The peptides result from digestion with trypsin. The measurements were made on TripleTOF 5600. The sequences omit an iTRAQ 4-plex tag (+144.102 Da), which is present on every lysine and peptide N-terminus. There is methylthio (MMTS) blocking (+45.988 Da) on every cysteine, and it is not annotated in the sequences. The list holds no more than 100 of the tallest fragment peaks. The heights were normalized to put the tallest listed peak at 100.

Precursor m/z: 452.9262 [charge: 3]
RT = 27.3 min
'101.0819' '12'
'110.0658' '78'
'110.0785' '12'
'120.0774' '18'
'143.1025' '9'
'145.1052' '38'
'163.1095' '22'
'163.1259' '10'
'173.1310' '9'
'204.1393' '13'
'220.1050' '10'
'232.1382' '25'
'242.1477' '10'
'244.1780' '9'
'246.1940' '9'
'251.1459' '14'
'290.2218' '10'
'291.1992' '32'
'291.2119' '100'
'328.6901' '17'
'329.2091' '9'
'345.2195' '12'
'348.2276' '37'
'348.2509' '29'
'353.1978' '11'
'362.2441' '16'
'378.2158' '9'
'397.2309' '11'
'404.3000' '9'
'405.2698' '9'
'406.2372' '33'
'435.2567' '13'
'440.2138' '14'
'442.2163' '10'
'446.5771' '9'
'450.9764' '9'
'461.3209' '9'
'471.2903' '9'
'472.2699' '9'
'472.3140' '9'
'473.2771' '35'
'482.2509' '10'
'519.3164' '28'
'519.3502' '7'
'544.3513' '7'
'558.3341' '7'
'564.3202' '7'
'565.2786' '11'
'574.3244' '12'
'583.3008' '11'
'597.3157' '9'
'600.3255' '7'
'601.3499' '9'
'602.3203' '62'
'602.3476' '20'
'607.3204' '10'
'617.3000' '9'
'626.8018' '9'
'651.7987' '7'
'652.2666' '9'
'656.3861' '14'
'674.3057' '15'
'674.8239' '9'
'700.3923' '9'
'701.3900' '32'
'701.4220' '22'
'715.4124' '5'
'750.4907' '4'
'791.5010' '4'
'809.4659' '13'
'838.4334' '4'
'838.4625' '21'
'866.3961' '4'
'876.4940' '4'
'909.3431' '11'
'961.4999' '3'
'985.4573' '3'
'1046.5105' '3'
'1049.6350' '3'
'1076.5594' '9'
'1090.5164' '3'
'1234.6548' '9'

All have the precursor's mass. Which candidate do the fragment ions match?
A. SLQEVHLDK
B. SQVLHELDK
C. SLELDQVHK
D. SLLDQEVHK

A; SLQEVHLDK.

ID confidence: 99%
Marked peaks: 291.21: y1 | 602.32: b4 | 473.28: b3 | 406.24: y2 | 701.39: b5 | 519.32: y3 | 232.14: b1 | 838.46: b6 | 328.69: y4^2 | 656.39: y4 | 574.32: a4 | 345.22: b2